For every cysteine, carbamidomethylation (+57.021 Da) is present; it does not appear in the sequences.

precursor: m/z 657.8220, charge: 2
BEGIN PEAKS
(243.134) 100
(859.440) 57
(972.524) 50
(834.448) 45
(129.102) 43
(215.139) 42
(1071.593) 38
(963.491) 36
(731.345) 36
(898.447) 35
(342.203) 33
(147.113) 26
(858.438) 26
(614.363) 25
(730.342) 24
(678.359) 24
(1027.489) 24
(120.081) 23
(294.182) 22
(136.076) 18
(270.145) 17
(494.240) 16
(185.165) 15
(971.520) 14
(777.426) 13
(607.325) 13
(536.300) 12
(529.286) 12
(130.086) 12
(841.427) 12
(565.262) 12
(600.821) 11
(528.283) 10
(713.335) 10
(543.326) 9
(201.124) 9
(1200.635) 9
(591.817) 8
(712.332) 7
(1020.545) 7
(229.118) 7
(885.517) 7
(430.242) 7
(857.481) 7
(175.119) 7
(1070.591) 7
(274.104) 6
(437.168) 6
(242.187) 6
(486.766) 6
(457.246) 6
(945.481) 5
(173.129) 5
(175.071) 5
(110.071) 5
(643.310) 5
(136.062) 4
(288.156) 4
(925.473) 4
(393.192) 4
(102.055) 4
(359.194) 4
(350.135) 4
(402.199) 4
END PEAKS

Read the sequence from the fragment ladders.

With m/z 657.8220 and charge 2+, the precursor has a neutral mass of 1313.629 Da.

y ions, from the C-terminus, starting at water plus a proton (19.018):
y1 175.119: +156.101 = R
y3 393.192: +218.073 = a gap consistent with A + M(+15.99), or M + S
y4 494.240: +101.048 = T
y5 607.325: +113.085 = L/I
y6 678.359: +71.034 = A
y7 841.427: +163.068 = Y
y8 898.447: +57.020 = G
y9 1027.489: +129.042 = E
Interval from the last y ion to the full peptide (MH+): 287.15 = a gap consistent with M + R

b series from the N-terminal end, starting value H+ (1.007):
b2 175.071: +174.064 = tentatively S + S
b3 288.156: +113.085 = L/I

That gives (174.064 Da)LEGYALT(218.073 Da)R; these steps do not settle the rest. Each L may be isoleucine.

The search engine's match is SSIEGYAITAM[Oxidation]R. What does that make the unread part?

- SS: calculated 174.064, observed 174.064
- AM[Oxidation]: calculated 218.073, observed 218.073
Whole peptide: calculated 1313.629 Da, measured 1313.629.

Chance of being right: 99%
Ion assignments:
- y(1), 175.119
- y(3), 393.192
- y(4), 494.240
- y(5), 607.325
- y(6), 678.359
- y(7), 841.427
- y(8), 898.447
- y(9), 1027.489
- b(2), 175.071
- b(3), 288.156
- y(4)-CH4SO, 430.242
- y(5)-CH4SO, 543.326
- y(6)-CH4SO, 614.363
- y(7)-CH4SO, 777.426
- y(8)-CH4SO, 834.448
- y(9)-CH4SO, 963.491
- b(3)-H2O, 270.145
- E immonium, 102.055
- Y immonium, 136.076